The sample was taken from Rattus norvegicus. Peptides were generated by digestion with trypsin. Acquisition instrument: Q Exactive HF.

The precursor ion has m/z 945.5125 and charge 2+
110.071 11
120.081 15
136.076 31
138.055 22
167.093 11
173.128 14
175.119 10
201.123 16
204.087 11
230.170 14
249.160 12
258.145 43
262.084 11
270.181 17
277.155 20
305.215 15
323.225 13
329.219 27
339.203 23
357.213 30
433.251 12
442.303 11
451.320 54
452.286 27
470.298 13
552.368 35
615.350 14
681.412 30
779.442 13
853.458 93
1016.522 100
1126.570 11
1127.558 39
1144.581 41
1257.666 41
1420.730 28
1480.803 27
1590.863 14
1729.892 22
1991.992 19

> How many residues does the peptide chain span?
It has 14 residues.

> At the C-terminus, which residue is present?
K (lysine).

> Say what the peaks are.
{"y1 +K(tmtpro)": 451.320, "y2 +T": 552.368, "y3 +E": 681.412, "y5 +GD": 853.458, "y6 +Y": 1016.522, "y7 +Q": 1144.581, "y8 +L": 1257.666, "y9 +Y": 1420.730, "b2 +SL": 201.123, "b3 +G": 258.145, "b4 +V": 357.213, "b5 +L": 470.298, "y7-H2O": 1126.570, "y7-NH3": 1127.558, "b4-H2O": 339.203, "b5-H2O": 452.286, "b6-H2O": 615.350, "a2": 173.128, "a4": 329.219, "a5": 442.303, "internal-LY-CO": 249.160, "internal-LGV": 270.181, "internal-LY": 277.155, "Imm-Y": 136.076, "whole tag": 305.215}

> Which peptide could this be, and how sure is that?
SLGVLYLQYGDETK(tmtpro)
Chance of being right: 0.99

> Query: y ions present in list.
y1, y2, y3, y5, y6, y7, y8 and y9.